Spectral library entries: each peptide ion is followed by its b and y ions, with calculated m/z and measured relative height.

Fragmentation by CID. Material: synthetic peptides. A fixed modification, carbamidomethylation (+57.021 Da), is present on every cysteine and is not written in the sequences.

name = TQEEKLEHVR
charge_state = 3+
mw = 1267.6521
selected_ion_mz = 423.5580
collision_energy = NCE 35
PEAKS
175.119/31 y1
206.127/61 y3++
230.114/307 b2
274.187/61 y2
327.190/46 y5++
359.156/31 b3
391.238/215 y6++
411.246/215 y3
455.759/261 y7++
488.199/31 b4
498.243/31 b8++
520.280/999 y8++
540.289/108 y4
584.309/154 y9++
653.373/61 y5

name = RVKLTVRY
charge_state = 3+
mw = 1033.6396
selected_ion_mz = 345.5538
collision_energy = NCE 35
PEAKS
169.595/37 y2++
182.081/24 y1
192.640/24 b3++
249.182/719 b4++
256.177/183 b2
269.653/146 y4++
299.705/97 b5++
326.195/426 y5++
338.182/146 y2
384.272/999 b3
390.242/12 y6++
427.290/231 b7++
437.251/829 y3
439.777/24 y7++
497.356/97 b4
538.298/878 y4
651.382/97 y5

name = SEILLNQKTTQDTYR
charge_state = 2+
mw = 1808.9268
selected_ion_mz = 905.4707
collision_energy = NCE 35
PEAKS
330.166/200 b3
338.182/50 y2
439.230/410 y3
443.250/180 b4
554.257/180 y4
556.334/100 b5
570.786/10 y9++
627.807/130 y10++
670.377/40 b6
682.315/140 y5
684.349/270 y11++
686.359/10 b12++
740.891/420 y12++
783.363/410 y6
797.433/529 y13++
798.436/130 b7
861.955/30 y14++
884.411/999 y7
926.531/30 b8
1012.506/609 y8
1027.578/150 b9
1128.626/40 b10
1140.564/370 y9
1254.607/929 y10
1256.684/100 b11
1367.691/320 y11
1371.711/300 b12
1472.759/20 b13
1480.775/70 y12
1635.822/40 b14

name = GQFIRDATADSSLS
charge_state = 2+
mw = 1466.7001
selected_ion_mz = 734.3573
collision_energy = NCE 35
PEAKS
333.156/57 b3
393.198/114 y4
446.240/57 b4
508.225/228 y5
538.262/143 b10++
568.283/57 y11++
579.262/200 y6
581.778/171 b11++
602.341/257 b5
625.294/428 b12++
641.817/171 y12++
680.310/200 y7
681.836/999 b13++
705.847/57 y13++
717.368/143 b6
788.405/371 b7
866.374/29 y9
889.453/485 b8
960.490/828 b9
1022.475/114 y10
1075.517/514 b10
1135.559/57 y11
1162.549/257 b11
1249.581/285 b12
1282.627/57 y12

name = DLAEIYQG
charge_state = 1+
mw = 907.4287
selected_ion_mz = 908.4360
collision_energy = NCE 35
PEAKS
300.155/20 b3
367.161/60 y3
429.198/200 b4
480.245/60 y4
542.282/629 b5
609.288/60 y5
680.325/80 y6
705.345/919 b6
793.409/20 y7
833.404/999 b7

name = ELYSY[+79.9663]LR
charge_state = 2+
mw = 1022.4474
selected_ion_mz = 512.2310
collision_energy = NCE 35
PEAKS
175.119/40 y1
243.134/60 b2
288.203/190 y2
391.168/999 y5++
406.197/20 b3
447.710/40 y6++
493.229/10 b4
531.233/220 y3
618.265/539 y4
781.328/230 y5

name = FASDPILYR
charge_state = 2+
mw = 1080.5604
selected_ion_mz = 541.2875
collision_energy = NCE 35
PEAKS
219.113/283 b2
306.145/60 b3
331.205/89 y5++
338.182/89 y2
421.172/283 b4
432.235/60 y7++
451.266/75 y3
467.753/15 y8++
518.225/60 b5
564.350/30 y4
631.309/30 b6
661.403/686 y5
744.393/60 b7
776.430/149 y6
863.462/999 y7
907.456/30 b8
934.499/60 y8

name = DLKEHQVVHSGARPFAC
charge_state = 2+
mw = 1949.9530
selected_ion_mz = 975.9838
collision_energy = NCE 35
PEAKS
357.213/10 b3
486.256/70 b4
494.207/90 y4
587.304/10 b10++
623.315/80 b5
650.308/100 y5
651.333/20 b12++
664.830/20 y12++
721.345/100 y6
729.384/50 b13++
733.359/210 y13++
751.373/80 b6
777.910/10 b14++
778.366/230 y7
797.881/120 y14++
850.442/210 b7
851.445/140 b15++
861.928/290 y15++
865.398/500 y8
886.963/360 b16++
918.470/999 y16++
949.510/350 b8
1002.457/689 y9
1086.569/240 b9
1101.526/539 y10
1173.601/100 b10
1200.594/370 y11
1230.623/30 b11
1301.660/70 b12
1328.653/230 y12
1457.761/130 b13
1465.712/270 y13
1594.754/50 y14

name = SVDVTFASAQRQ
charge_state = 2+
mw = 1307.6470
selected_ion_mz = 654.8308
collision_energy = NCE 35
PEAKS
302.135/175 b3
303.178/193 y2
401.203/158 b4
431.236/368 y3
454.733/35 y8++
502.251/596 b5
504.267/70 y9++
561.781/210 y10++
581.796/806 b11++
589.305/876 y5
611.315/105 y11++
660.342/298 y6
720.356/210 b7
807.388/526 b8
878.425/105 b9
908.458/683 y8
1006.484/175 b10
1007.527/140 y9
1122.554/105 y10
1162.585/999 b11

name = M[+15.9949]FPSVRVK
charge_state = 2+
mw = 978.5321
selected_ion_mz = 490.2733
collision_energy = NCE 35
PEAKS
295.111/150 b2
343.221/170 y6++
392.164/10 b3
402.282/30 y3
417.221/20 b7++
501.351/20 y4
588.383/40 y5
685.436/999 y6
734.365/10 b6
832.504/20 y7
833.434/40 b7

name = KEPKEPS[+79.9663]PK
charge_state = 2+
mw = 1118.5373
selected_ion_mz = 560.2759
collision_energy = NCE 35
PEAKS
242.150/20 b4++
244.166/150 y2
254.612/20 y4++
258.145/120 b2
306.671/20 b5++
319.133/999 y5++
355.198/20 b3
383.181/80 y6++
411.164/90 y3
438.697/360 b7++
483.293/70 b4
487.223/500 b8++
496.228/140 y8++
508.217/509 y4
612.335/240 b5
637.259/40 y5
709.388/30 b6
765.354/130 y6
862.407/929 y7
876.386/70 b7
973.439/100 b8
991.450/80 y8

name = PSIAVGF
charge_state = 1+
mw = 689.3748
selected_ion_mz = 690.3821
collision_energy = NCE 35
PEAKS
223.108/20 y2
298.176/120 b3
322.176/30 y3
369.213/559 b4
393.213/50 y4
468.282/999 b5
506.297/100 y5
525.303/280 b6
593.329/40 y6

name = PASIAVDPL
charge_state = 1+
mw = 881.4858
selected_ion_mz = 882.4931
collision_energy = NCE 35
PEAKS
344.182/20 y3
369.213/20 b4
440.250/100 b5
514.287/10 y5
539.319/200 b6
627.371/30 y6
654.346/999 b7
714.403/20 y7
751.398/10 b8

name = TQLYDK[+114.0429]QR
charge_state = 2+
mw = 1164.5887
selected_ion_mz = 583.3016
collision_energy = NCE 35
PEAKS
175.119/30 y1
230.114/569 b2
303.178/90 y2
343.198/330 b3
412.206/10 y5++
468.749/150 y6++
506.261/70 b4
532.778/50 y7++
545.315/270 y3
621.288/110 b5
660.342/390 y4
823.406/829 y5
863.426/70 b6
936.490/999 y6
991.484/110 b7